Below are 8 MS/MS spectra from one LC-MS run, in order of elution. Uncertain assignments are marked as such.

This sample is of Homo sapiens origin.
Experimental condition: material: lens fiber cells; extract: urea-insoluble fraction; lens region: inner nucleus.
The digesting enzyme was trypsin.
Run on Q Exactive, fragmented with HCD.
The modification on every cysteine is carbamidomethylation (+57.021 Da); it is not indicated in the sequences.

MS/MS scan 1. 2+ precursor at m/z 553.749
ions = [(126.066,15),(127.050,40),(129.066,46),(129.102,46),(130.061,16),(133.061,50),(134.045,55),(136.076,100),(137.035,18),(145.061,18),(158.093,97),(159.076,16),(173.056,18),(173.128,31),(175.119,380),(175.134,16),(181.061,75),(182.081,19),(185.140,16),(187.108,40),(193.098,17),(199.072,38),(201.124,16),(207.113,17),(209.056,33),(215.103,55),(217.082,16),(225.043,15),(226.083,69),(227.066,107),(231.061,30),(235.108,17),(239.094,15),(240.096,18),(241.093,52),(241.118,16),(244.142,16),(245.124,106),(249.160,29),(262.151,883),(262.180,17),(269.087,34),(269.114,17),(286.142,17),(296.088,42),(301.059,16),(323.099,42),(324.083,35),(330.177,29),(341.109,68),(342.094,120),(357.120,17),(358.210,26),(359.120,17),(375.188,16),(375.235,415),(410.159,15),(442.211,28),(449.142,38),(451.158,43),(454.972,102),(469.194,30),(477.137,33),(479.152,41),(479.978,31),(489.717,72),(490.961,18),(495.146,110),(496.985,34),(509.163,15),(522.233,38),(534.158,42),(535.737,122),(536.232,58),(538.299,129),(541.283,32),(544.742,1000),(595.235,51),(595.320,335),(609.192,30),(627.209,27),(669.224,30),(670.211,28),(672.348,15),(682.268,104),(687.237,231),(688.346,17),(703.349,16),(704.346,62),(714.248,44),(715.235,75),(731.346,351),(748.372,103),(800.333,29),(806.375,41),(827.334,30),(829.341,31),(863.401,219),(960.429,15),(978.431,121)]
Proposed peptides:
1. QDDH[Oxidation]GYISR, 90%
Molecular formula: C45H67N15O18; Stretches of unproven order: none
Ion assignments:
136.076,imm Y
158.093,y1-NH3
173.128,int IS-CO
175.119,y1
201.124,int IS
226.083,b2-H2O
227.066,b2-NH3
231.061,int DD
241.093,int DH[Oxidation]-CO
244.142,y2-H2O
245.124,y2-NH3
262.151,y2
269.087,int DH[Oxidation]
341.109,b3-H2O
342.094,b3-NH3
358.210,y3-NH3
359.120,b3
375.235,y3
489.717,y8 2+
495.146,b4-NH3
538.299,y4
544.742,p-H2O 2+
595.320,y5
714.248,b6-H2O
715.235,b6-NH3
731.346,y6-NH3
748.372,y6
827.334,b7-H2O
863.401,y7
978.431,y8

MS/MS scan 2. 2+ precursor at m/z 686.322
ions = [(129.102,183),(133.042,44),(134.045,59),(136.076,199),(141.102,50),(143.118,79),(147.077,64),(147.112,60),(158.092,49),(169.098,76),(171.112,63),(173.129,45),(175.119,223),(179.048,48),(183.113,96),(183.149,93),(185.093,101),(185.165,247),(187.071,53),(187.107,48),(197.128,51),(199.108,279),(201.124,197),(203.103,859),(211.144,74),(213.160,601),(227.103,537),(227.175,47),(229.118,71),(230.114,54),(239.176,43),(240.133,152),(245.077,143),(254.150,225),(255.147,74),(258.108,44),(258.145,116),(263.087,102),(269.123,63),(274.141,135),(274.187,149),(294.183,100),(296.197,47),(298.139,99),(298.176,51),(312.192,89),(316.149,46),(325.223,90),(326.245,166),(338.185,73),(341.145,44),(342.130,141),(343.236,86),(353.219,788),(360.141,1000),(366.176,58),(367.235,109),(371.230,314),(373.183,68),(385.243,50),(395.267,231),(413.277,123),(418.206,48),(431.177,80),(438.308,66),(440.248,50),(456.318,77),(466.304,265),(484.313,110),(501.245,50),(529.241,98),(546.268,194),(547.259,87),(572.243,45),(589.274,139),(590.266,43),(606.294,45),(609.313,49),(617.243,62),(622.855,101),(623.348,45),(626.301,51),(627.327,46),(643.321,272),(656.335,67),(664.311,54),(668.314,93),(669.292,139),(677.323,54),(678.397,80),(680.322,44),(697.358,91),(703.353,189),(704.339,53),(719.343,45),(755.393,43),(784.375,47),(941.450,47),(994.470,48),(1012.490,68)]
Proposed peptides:
1. EVSPLTQEGAPED, 99%
Molecular formula: C57H90N14O25; Stretches of unproven order: E1-V2, P4-T6, E8-G9
Ion assignments:
134.045,y1
201.124,a2
229.118,b2
245.077,y2-H2O
263.087,y2
298.139,b3-H2O
316.149,b3
342.130,y3-H2O
360.141,y3
431.177,y4
609.313,b6-H2O
617.243,y6
627.327,b6
677.323,p-H2O 2+
755.393,b7
941.450,b9
994.470,b10-H2O
1012.490,b10

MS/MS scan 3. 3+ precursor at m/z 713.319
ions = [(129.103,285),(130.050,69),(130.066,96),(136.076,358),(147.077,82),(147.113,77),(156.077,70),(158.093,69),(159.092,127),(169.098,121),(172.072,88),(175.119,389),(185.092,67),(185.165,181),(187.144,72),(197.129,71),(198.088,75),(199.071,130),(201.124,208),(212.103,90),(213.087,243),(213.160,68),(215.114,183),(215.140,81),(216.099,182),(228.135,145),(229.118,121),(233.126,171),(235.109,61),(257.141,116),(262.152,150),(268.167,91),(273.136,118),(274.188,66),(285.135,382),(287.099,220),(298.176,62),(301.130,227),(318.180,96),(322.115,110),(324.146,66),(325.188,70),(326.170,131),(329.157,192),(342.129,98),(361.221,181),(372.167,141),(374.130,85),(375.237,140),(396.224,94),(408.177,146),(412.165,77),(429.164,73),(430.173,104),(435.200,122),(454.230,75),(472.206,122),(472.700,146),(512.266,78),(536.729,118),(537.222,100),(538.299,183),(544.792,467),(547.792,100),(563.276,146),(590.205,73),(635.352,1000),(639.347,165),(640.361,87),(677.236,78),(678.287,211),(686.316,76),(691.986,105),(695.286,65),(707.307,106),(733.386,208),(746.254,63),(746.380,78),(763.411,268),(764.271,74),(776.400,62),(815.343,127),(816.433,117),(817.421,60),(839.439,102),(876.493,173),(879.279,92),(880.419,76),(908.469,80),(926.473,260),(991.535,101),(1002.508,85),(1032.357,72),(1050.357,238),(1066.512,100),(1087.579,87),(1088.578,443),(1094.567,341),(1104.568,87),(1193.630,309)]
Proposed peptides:
1. RGDYADHQQ[Deamidated]WM[Oxidation]GLSDSVR, 55%
2. RGDYADHQ[Deamidated]QWM[Oxidation]GLSDSVR, 45%
The peaks do not settle the modification site.
Ion assignments (top candidate):
136.076,imm Y
156.077,b3-H2O 2+
158.093,y1-NH3
159.092,imm W
175.119,y1
273.136,y5-H2O 2+
274.188,y2
329.157,b3
361.221,y3
408.177,b7 2+
472.206,b8 2+
536.729,b9 2+
563.276,y5
678.287,b6
691.986,p-CH4SO 3+
707.307,p-H2O 3+
733.386,y7
815.343,b7
880.419,y8
1002.508,y9-CH4SO
1066.512,y9

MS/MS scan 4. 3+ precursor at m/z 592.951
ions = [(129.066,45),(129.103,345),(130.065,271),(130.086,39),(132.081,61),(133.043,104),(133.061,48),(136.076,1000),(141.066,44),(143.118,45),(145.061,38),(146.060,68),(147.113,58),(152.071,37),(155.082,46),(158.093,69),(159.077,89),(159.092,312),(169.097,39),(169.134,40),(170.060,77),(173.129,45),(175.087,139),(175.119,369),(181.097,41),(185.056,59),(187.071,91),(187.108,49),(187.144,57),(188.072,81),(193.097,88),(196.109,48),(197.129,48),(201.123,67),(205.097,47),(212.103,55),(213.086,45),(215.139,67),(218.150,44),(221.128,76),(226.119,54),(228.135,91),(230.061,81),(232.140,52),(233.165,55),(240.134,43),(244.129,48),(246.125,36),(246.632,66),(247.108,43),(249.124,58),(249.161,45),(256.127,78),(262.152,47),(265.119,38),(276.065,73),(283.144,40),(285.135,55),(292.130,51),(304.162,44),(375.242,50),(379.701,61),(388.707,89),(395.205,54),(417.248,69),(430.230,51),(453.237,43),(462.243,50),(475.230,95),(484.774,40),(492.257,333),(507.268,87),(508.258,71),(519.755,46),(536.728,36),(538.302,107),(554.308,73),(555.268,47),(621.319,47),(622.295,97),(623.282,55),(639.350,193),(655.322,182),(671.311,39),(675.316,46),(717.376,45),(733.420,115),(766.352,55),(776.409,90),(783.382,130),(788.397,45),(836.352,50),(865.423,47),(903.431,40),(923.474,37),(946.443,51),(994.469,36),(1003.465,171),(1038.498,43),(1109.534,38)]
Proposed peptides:
1. VQSGTW[Oxidation]VGYQYPGYR, 65%
2. other, 35%
Ion assignments:
136.076,imm Y
158.093,y1-NH3
159.092,imm W
175.119,y1
228.135,b2
246.632,y4 2+
395.205,y3
475.230,y4-NH3
492.257,y4
655.322,y5
675.316,b6
766.352,y6-NH3
783.382,y6
946.443,y7
994.469,b9
1003.465,y8

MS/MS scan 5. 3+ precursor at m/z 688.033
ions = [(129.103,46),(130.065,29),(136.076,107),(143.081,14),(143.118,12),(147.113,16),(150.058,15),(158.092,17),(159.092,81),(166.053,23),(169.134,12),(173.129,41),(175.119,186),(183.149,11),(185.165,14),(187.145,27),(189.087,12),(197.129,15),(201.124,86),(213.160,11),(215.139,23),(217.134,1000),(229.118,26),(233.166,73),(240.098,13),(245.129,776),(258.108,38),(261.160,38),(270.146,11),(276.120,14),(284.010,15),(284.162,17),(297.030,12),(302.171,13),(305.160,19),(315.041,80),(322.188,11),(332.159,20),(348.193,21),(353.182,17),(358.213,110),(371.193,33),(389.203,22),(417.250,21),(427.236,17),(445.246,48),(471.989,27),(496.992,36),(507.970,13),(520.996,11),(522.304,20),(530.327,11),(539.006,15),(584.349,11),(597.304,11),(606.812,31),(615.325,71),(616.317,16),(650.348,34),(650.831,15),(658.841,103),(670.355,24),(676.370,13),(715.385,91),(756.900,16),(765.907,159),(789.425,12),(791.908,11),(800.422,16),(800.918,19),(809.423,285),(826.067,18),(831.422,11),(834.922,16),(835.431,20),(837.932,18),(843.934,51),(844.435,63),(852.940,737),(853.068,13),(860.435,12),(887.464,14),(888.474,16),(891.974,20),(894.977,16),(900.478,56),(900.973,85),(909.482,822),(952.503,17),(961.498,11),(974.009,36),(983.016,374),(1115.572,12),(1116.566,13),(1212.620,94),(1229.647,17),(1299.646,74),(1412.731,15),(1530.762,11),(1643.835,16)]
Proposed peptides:
1. PFLSSTISPYYRQSLFR, 99%
Molecular formula: C97H144N24O26; Stretches of unproven order: P9-R12, S14-L15
Ion assignments:
136.076,imm Y
158.092,y1-NH3
173.129,int LS-CO
175.119,y1
187.145,int TI-CO
189.087,int ST
197.129,int TI-H2O
201.124,int LS
215.139,int TI
217.134,a2
233.166,int FL-CO
245.129,b2
258.108,int SST-H2O
261.160,int FL
276.120,int SST
284.162,int STI-H2O
302.171,int STI
305.160,y2-NH3
322.188,y2
348.193,int FLS
358.213,b3
389.203,int LSST
417.250,a4
427.236,b4-H2O
445.246,b4
522.304,y4
606.812,y9-NH3 2+
615.325,y9 2+
658.841,y10 2+
715.385,y11 2+
756.900,y12-H2O 2+
765.907,y12 2+
800.422,y13-H2O 2+
800.918,y13-H2O 2+ isotope
809.423,y13 2+
843.934,y14-H2O 2+
844.435,y14-NH3 2+
852.940,y14 2+
900.478,y15-H2O 2+
900.973,y15-NH3 2+
909.482,y15 2+
952.503,y7-NH3
974.009,y16-H2O 2+
983.016,y16 2+
1115.572,y8-NH3
1116.566,y8-NH3 isotope
1212.620,y9-NH3
1229.647,y9
1299.646,y10-NH3
1412.731,b12

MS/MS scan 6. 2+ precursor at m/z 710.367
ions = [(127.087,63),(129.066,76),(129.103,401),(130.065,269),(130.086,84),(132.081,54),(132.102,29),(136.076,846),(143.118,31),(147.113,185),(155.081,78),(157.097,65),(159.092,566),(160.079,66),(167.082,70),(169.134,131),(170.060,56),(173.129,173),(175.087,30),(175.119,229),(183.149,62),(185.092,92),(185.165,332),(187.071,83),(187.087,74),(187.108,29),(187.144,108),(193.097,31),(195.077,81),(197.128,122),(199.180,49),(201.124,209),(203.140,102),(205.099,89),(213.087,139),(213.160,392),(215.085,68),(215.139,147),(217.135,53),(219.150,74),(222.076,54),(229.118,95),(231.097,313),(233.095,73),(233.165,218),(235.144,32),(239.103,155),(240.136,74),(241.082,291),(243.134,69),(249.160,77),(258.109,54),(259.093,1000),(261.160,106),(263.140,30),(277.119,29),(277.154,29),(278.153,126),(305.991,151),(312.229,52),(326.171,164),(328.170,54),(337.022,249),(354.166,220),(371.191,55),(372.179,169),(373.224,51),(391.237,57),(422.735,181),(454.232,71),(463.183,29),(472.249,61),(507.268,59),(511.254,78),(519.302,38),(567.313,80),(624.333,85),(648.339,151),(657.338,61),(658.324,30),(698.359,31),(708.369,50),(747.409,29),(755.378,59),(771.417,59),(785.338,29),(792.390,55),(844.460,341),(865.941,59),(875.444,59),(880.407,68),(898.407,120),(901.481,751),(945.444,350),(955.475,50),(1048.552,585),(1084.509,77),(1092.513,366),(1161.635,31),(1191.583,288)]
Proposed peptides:
1. EEIFGPVQ[Deamidated]QIMK, 85%
2. EEIFGPVQQ[Deamidated]IMK, 15%
The peaks do not settle the modification site.
Molecular formula: C64H102N14O20S; Stretches of unproven order: none
Ion assignments (top candidate):
129.103,y1-H2O
130.086,y1-NH3
147.113,y1
231.097,a2
241.082,b2-H2O
259.093,b2
278.153,y2
326.171,int PVQ[Deamidated]
354.166,b3-H2O
371.191,int Q[Deamidated]QI
372.179,b3
391.237,y3
422.735,y7 2+
454.232,int PVQ[Deamidated]Q
519.302,y4
567.313,int PVQ[Deamidated]QI
648.339,y5
698.359,int PVQ[Deamidated]QIM
747.409,y6
844.460,y7
901.481,y8
1048.552,y9
1161.635,y10

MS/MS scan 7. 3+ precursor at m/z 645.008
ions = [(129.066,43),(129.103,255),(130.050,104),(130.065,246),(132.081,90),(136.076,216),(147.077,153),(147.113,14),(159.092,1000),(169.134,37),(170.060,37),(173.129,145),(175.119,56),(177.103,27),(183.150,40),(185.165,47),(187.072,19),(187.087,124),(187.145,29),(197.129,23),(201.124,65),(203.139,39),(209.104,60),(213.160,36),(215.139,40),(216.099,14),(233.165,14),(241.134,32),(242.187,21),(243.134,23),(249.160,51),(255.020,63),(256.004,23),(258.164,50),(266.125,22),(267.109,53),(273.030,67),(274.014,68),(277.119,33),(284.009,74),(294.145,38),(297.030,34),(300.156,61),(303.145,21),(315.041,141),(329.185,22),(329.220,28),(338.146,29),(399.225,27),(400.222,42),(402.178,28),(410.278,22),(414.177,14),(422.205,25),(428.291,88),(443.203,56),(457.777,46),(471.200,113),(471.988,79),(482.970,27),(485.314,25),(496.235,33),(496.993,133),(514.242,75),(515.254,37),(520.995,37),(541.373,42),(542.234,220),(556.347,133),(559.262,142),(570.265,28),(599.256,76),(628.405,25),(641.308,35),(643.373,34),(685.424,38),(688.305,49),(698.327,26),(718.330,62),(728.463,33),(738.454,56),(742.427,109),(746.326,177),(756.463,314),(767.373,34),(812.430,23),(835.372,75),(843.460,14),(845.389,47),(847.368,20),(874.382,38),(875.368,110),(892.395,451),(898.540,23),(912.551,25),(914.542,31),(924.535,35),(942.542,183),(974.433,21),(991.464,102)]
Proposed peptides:
1. SLKVLSGAWVGFEHAGFQ, 99%
Molecular formula: C91H133N23O24; Stretches of unproven order: S1-L2, A15-G16
Ion assignments:
129.066,y1-H2O
130.050,y1-NH3
147.077,y1
159.092,imm W
173.129,a2
185.165,int VL-CO
201.124,b2
209.104,int HA
213.160,int VL
216.099,int SGA
242.187,int LK
266.125,int HAG
267.109,int EH
277.119,y2-NH3
294.145,y2
329.185,int LSGA
329.220,b3
338.146,int EHA
402.178,int SGAW
410.278,b4-H2O
414.177,int FEH
422.205,y4
428.291,b4
471.200,int GFEH
496.235,y9 2+
541.373,b5
542.234,y5-NH3
559.262,y5
628.405,b6
685.424,b7
688.305,y6
728.463,a8
738.454,b8-H2O
756.463,b8
835.372,y7
874.382,y8-H2O
875.368,y8-NH3
892.395,y8
914.542,a9
924.535,b9-H2O
942.542,b9
974.433,y9-NH3
991.464,y9

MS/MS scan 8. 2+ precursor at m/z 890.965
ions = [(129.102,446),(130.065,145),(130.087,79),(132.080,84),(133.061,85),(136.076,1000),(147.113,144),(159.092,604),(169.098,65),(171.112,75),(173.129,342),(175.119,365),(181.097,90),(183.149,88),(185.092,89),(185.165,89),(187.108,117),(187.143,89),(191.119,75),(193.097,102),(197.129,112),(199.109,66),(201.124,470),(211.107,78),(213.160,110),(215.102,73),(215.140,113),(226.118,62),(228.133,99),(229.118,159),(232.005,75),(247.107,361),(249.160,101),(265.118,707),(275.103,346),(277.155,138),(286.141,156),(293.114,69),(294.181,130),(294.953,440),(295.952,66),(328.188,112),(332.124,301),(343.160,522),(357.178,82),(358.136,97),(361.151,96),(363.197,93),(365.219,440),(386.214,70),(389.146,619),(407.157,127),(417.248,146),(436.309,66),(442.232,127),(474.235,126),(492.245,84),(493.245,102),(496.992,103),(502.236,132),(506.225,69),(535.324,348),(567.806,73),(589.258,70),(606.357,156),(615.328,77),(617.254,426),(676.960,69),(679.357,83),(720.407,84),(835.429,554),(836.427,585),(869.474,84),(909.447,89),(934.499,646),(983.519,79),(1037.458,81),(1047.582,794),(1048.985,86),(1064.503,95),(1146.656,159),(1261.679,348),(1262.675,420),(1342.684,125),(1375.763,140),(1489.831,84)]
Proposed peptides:
1. EYGGLN[Deamidated]VLVN[Deamidated]NAAVAFK, 80%
2. EYGGLN[Deamidated]VLVNN[Deamidated]AAVAFK, 15%
The peaks do not settle the modification site.
Ion assignments (top candidate):
129.102,y1-H2O
130.087,y1-NH3
136.076,imm Y
147.113,y1
171.112,int GL
185.165,int VL-CO
187.108,int N[Deamidated]V-CO
201.124,int LN[Deamidated]-CO
213.160,int VL
215.102,int N[Deamidated]V
228.133,int GGL
229.118,int LN[Deamidated]
265.118,a2
275.103,b2-H2O
277.155,y2-NH3
286.141,int GLN[Deamidated]
293.114,b2
294.181,y2
328.188,int LN[Deamidated]V
332.124,b3-H2O
343.160,int GGLN[Deamidated]
365.219,y3
389.146,b4-H2O
407.157,b4
442.232,int LVN[Deamidated]N
535.324,y5
606.357,y6
617.254,b6-H2O
720.407,y7
835.429,y8
836.427,y8 isotope
934.499,y9
1047.582,y10
1146.656,y11
1261.679,y12
1262.675,y12 isotope